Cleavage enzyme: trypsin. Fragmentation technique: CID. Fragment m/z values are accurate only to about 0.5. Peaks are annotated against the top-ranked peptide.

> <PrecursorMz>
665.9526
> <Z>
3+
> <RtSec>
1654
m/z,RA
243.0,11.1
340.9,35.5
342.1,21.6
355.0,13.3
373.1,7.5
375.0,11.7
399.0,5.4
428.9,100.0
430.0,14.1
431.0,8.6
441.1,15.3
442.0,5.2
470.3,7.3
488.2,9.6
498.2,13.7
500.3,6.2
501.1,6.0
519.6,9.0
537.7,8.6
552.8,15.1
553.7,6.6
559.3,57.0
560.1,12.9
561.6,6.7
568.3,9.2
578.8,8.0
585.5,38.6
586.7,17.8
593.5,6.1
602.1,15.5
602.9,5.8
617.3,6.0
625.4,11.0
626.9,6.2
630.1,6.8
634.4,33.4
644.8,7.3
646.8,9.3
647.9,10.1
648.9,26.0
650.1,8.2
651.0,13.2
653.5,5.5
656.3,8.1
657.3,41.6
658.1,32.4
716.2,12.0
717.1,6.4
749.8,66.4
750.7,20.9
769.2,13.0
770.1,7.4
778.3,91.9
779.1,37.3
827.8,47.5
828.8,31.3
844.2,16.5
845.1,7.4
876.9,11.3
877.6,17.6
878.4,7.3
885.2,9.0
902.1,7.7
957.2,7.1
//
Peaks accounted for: 778.3 [y16++], 749.8 [y15++], 827.8 [y17++], 585.5 [y18+++], 634.4 [b7-H2O], 877.6 [y18++], 441.1 [b4], 498.2 [b5], 769.2 [y16-H2O++], 243.0 [b2], 500.3 [y15+++], 442.0 [b4 iso1]
Possible sequences:
* LEVVGPGGDPEGGHGDDDHH | fairly high, 90%
Elemental formula: C82H118N26O33
Explained intensity: 31%
Bond coverage: 4 of 19
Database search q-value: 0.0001
Observed mass: 1994.836 Da
Stretches of unproven order: L1-E2, P6-H20